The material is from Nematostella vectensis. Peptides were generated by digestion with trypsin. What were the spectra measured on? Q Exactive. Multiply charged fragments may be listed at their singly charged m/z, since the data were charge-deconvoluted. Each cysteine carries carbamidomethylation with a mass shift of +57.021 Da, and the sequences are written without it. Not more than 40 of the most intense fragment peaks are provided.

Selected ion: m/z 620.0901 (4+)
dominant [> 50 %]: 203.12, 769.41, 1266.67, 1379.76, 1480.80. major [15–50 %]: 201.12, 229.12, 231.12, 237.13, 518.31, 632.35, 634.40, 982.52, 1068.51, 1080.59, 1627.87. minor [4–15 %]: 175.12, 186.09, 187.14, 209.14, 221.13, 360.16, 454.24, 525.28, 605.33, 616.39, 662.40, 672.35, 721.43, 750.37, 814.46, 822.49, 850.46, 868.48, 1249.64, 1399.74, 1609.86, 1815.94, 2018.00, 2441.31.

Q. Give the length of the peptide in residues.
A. Its length is 22 residues.

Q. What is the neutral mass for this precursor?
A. Taking the proton mass 1.00728 off the m/z and then multiplying by 4 gives 2476.331 Da.

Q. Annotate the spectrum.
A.
y1 +R 175.12
y4 +PFV 518.31
y5 +N 632.35
y6 +H 769.41
y7 +V 868.48
y8 +N 982.52
y10^2+ +QV 605.33
y11 +G 1266.67
y12 +L 1379.76
y13 +T 1480.80
y14 +F 1627.87
y16 +ST 1815.94
b2 +HV 237.13
b6 662.40
b15 1609.86
y11-17 1249.64
b10-18 1080.59
a2 209.14
a6 634.40
int(GQ) 186.09
int(SI) 201.12

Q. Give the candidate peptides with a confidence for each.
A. HVKPSISTFTLGQVNVHNPFVR [99%]

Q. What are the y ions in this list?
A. y1, y4, y5, y6, y7, y8, y10, y11, y12, y13, y14 and y16.

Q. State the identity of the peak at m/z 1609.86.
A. mz=1609.86; ion=b15; description=the first 15 residues (HVKPSISTFTLGQVN), charge 1+

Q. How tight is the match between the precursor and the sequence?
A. Calculation gives m/z 620.0908, hence an error of -1.1 ppm.

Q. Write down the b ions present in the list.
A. b2, b6 and b15.